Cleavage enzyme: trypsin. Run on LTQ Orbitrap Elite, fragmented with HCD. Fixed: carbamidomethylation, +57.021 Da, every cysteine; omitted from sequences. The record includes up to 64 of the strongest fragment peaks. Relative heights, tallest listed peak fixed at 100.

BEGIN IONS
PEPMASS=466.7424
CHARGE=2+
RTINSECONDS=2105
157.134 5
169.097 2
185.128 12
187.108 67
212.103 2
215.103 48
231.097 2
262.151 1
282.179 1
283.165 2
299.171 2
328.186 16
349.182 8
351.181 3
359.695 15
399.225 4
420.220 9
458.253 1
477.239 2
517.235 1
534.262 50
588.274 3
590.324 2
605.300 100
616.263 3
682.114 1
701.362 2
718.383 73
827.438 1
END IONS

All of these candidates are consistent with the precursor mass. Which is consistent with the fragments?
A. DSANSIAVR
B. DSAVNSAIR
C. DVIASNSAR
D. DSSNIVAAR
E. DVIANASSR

Final answer: E, DVIANASSR.

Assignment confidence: 99%
Fragment annotation: 262.151: y2 +SR; 349.182: y3 +S; 420.220: y4 +A; 534.262: y5 +N; 605.300: y6 +A; 718.383: y7 +I; 359.695: y7(2+); 215.103: b2 +DV; 328.186: b3 +I; 399.225: b4 +A; 517.235: y5-17; 588.274: y6-17; 701.362: y7-17; 351.181: y7-17(2+); 187.108: a2; 157.134: internal-IA-28; 185.128: internal-IA; 299.171: internal-IAN